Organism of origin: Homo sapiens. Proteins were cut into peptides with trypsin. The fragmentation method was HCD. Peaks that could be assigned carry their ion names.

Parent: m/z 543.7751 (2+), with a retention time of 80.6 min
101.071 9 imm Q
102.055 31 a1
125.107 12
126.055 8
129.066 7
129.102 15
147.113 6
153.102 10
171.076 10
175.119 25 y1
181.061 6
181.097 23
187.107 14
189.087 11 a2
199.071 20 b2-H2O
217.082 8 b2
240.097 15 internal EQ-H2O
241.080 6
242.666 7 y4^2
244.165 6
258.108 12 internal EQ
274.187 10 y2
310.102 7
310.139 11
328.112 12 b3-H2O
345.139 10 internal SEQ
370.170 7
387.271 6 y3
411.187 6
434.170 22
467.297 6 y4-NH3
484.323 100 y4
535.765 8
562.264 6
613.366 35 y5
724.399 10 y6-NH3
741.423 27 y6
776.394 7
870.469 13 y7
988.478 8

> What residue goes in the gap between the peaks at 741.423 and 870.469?
The gap amounts to 129.046; the matching residue is glutamate (E) at residue mass 129.043.

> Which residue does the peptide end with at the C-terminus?
Arginine (R)

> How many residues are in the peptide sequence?
Peptide length = 9 residues.

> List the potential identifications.
* ESEQEPLVR [99%]

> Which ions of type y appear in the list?
y1, y2, y3, y4, y5, y6 and y7.

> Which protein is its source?
Serine/threonine-protein kinase/endoribonuclease IRE2 (ERN2, Q76MJ5), residues 801 to 809.

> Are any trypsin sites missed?
Zero.

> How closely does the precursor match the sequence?
Calculated m/z 543.7749 implies an error of +0.3 ppm.